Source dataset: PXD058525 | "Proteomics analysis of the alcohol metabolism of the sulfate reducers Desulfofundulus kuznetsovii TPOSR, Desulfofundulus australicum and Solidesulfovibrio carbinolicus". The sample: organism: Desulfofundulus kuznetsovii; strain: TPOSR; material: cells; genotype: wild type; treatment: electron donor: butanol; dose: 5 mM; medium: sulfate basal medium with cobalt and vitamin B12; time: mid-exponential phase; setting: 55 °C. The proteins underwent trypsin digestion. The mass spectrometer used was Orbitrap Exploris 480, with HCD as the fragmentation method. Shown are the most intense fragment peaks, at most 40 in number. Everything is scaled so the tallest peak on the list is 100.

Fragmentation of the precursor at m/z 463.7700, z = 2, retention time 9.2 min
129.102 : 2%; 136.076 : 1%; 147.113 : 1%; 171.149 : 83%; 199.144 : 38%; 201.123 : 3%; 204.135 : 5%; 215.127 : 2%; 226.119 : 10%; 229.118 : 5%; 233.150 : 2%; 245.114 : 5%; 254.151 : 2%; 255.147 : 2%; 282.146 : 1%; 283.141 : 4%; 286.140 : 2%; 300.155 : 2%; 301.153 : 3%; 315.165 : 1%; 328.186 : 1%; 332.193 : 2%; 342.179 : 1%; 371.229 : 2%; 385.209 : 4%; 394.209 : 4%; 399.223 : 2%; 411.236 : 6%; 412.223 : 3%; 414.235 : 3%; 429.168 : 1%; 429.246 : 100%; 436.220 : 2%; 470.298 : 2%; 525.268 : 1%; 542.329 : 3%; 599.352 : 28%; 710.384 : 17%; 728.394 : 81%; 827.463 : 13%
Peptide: VVEGIPQGK [0.99]
Molecular formula: C41H71N11O13; Precursor error: +2.3 ppm; Bonds covered: 8 of 8; Observed mass: 925.525 Da; Cleavage: one end was not made by the enzyme
Peak annotations: y1-H2O at 129.10, y1 at 147.11, a2 at 171.15, b2 at 199.14, int(VE-CO) at 201.12, y2 at 204.14, y4²⁺ at 215.13, int(PQ) at 226.12, int(VE) at 229.12, int(EGI-H2O) at 282.15, int(PQG) at 283.14, int(VEG) at 286.14, int(EGI) at 300.16, y3-NH3 at 315.17, b3 at 328.19, y3 at 332.19, b4 at 385.21, int(VEGI) at 399.22, y4-H2O at 411.24, y4-NH3 at 412.22, y8²⁺ at 414.24, y4 at 429.25, y5 at 542.33, y6 at 599.35, y7-H2O at 710.38, y7 at 728.39, y8 at 827.46